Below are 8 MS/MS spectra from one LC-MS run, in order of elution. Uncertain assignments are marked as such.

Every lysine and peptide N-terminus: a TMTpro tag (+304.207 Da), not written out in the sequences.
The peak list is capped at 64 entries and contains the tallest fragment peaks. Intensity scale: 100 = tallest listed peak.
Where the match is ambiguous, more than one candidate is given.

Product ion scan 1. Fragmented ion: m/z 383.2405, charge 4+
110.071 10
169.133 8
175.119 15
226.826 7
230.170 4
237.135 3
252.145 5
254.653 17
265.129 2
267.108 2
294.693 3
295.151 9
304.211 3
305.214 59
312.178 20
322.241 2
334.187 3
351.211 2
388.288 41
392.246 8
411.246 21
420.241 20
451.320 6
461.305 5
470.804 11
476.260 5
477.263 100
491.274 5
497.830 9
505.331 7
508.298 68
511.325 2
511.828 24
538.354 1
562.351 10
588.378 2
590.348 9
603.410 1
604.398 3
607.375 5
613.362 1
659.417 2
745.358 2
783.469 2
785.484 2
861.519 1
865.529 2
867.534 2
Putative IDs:
1. DGLKPVHR (confidence 0.99)
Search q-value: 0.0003
Peak annotations:
mz,ion
175.119,y1
312.178,y2
411.246,y3
508.298,y4
254.653,y4++
470.804,y5++
420.241,b1
477.263,b2
590.348,b3
511.828,b4++
295.151,y2-NH3
491.274,y4-NH3
392.246,a1
562.351,a3
237.135,int. VH
334.187,int. PVH
603.410,int. GLK
110.071,H immonium
305.214,intact tag

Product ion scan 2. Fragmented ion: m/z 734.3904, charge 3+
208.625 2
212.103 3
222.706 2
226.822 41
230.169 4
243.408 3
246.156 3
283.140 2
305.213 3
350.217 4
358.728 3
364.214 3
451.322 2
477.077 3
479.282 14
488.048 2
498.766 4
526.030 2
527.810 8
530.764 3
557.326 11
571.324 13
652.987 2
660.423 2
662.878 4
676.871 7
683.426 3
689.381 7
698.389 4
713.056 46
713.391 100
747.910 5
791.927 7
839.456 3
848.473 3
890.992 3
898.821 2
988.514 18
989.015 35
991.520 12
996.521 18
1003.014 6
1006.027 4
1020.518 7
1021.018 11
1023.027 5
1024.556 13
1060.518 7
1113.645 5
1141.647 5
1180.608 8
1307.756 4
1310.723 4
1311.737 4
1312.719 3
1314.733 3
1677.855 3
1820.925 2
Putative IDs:
1. RPWVNPSPNAASLNM[+15.9949]AR (confidence 0.90)
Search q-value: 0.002
Peak annotations:
mz,ion
246.156,y2
1060.518,y10
530.764,y10++
479.282,b5++
527.810,b6++
1141.647,b7
571.324,b7++
676.871,b9++
747.910,b11++
996.521,y10-CH4SO
498.766,y10-CH4SO++
1180.608,y12-CH4SO
364.214,b3-NH3++
839.456,b13-NH3++
1113.645,a7
713.056,parent-CH4SO+++
305.213,intact tag
713.391,parent-CH4SO+++ M+1

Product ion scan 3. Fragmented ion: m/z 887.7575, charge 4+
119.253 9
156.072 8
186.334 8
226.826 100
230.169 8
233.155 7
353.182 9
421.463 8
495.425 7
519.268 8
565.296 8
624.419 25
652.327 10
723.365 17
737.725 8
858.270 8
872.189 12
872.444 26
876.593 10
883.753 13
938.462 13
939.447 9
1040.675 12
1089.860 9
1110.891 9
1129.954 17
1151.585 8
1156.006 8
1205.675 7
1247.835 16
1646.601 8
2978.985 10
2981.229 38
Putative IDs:
1. MESASQVESSEGTAVAKPAPVKK (confidence 0.60)
Peak annotations:
mz,ion
1247.835,y6
624.419,y6++
565.296,b2
652.327,b3
723.365,b4
938.462,b6

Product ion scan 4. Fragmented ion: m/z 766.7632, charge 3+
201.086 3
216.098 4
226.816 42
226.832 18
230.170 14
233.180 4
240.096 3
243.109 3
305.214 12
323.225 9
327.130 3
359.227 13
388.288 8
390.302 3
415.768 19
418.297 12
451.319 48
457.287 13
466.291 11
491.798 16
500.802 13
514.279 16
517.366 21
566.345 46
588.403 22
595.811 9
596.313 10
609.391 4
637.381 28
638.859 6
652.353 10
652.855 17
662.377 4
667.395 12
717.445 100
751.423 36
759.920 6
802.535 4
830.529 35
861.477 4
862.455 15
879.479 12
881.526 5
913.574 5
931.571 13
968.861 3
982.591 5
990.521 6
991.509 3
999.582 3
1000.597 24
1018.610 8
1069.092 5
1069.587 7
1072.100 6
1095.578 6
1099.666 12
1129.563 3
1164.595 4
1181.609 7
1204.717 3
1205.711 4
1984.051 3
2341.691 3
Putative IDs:
1. LVAEITSVSSQQNADK (confidence 0.99)
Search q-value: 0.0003
Peak annotations:
mz,ion
451.319,y1
566.345,y2
637.381,y3
751.423,y4
879.479,y5
1181.609,y8
418.297,b1
517.366,b2
588.403,b3
717.445,b4
830.529,b5
931.571,b6
1018.610,b7
1204.717,b9
861.477,y5-H2O
862.455,y5-NH3
990.521,y6-NH3
913.574,b6-H2O
1000.597,b7-H2O
1099.666,b8-H2O
390.302,a1
802.535,a5
201.086,int. AE
216.098,int. SQ
243.109,int. QN
305.214,intact tag
1205.711,b9 M+1

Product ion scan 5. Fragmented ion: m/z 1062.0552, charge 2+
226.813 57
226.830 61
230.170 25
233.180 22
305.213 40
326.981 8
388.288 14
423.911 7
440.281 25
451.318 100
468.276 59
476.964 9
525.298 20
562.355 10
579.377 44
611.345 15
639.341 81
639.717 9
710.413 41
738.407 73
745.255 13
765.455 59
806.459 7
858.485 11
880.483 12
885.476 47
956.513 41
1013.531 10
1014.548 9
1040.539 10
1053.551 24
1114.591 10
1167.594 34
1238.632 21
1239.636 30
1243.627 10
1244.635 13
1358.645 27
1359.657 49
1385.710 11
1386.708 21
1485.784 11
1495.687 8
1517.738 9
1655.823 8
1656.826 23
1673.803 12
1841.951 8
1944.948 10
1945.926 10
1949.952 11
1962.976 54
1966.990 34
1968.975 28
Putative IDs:
1. YGNVFAGTEDWQK (confidence 0.99)
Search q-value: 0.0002
Peak annotations:
mz,ion
451.318,y1
579.377,y2
765.455,y3
880.483,y4
1167.594,y7
1238.632,y8
1385.710,y9
1655.823,y12
468.276,b1
525.298,b2
639.341,b3
738.407,b4
885.476,b5
956.513,b6
1013.531,b7
1114.591,b8
1243.627,b9
1358.645,b10
562.355,y2-NH3
440.281,a1
611.345,a3
710.413,a4
305.213,intact tag
1239.636,y8 M+1
1244.635,b9 M+1

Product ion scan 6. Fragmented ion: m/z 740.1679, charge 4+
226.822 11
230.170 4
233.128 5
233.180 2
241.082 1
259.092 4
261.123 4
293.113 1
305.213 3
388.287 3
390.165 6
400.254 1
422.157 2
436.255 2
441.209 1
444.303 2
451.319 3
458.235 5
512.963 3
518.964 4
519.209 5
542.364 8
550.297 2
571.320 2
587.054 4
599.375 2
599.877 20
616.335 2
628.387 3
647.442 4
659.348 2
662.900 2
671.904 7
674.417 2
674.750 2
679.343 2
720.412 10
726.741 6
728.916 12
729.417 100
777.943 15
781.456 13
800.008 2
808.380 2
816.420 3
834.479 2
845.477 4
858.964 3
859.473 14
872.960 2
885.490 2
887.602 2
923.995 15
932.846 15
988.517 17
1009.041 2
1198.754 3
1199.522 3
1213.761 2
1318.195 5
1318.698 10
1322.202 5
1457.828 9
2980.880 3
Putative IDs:
1. MNEEEFDKLKPLLGPER (confidence 0.90)
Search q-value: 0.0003
Peak annotations:
mz,ion
458.235,y4
571.320,y5
781.456,y7
1213.761,y8
587.054,y10+++
674.417,y12+++
436.255,b1
550.297,b2
679.343,b3
808.380,b4
1199.522,b7
816.420,b8++
872.960,b9++
441.209,y4-NH3
305.213,intact tag
674.750,y12+++ M+1

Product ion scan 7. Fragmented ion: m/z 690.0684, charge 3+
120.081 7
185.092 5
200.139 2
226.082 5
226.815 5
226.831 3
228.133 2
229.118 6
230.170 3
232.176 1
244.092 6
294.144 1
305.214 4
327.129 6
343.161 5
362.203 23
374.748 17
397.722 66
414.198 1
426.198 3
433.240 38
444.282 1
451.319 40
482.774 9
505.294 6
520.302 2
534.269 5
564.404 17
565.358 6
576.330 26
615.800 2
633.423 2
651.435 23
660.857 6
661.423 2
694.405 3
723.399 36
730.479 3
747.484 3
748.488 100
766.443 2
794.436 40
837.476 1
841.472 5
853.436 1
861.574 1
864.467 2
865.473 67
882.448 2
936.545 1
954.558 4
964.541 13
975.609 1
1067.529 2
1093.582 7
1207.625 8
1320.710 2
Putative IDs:
1. AEAFAAVENIPSIK (confidence 0.99)
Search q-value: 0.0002
Peak annotations:
mz,ion
451.319,y1
564.404,y2
651.435,y3
748.488,y4
374.748,y4++
861.574,y5
975.609,y6
505.294,b2
576.330,b3
723.399,b4
794.436,b5
865.473,b6
964.541,b7
1093.582,b8
1207.625,b9
1320.710,b10
633.423,y3-H2O
730.479,y4-H2O
766.443,a5
837.476,a6
936.545,a7
185.092,int. PS
200.139,int. NI-CO
226.082,int. EN-H2O
228.133,int. NI
229.118,int. VE
244.092,int. EN
343.161,int. VEN
414.198,int. AVEN
120.081,F immonium
305.214,intact tag

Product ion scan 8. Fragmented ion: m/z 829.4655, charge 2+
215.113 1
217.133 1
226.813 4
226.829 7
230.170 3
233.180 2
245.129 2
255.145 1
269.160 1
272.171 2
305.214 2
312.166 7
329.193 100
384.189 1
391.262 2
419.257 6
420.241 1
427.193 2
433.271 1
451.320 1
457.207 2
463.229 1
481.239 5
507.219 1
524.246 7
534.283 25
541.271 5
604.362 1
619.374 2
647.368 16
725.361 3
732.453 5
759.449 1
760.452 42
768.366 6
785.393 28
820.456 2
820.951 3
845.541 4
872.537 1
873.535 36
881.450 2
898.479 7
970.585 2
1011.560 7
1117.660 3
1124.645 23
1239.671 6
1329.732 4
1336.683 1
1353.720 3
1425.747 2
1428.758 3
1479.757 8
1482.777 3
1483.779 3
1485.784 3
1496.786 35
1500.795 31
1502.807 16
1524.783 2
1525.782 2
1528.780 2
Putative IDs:
1. NDLLIPFPDGPR (confidence 0.99)
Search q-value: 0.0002
Peak annotations:
mz,ion
272.171,y2
329.193,y3
541.271,y5
785.393,y7
898.479,y8
1011.560,y9
1124.645,y10
1239.671,y11
419.257,b1
534.283,b2
647.368,b3
760.452,b4
873.535,b5
970.585,b6
1117.660,b7
1329.732,b9
255.145,y2-NH3
312.166,y3-NH3
427.193,y4-NH3
524.246,y5-NH3
768.366,y7-NH3
881.450,y8-NH3
391.262,a1
619.374,a3
732.453,a4
845.541,a5
820.456,parent-H2O++
820.951,parent-NH3++
217.133,int. PF-CO
245.129,int. PF
457.207,int. PFPD
305.214,intact tag

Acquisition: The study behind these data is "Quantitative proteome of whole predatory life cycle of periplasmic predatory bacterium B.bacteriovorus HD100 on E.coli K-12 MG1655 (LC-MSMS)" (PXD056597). The origin of the sample is Bdellovibrio bacteriovorus HD100. Sample details: strain: HD100 and K-12 MG1655; material: cell pellet; genotype: wild type; medium: Ca/HEPES buffer. Proteolysis: trypsin. Acquisition was done on Orbitrap Fusion Lumos.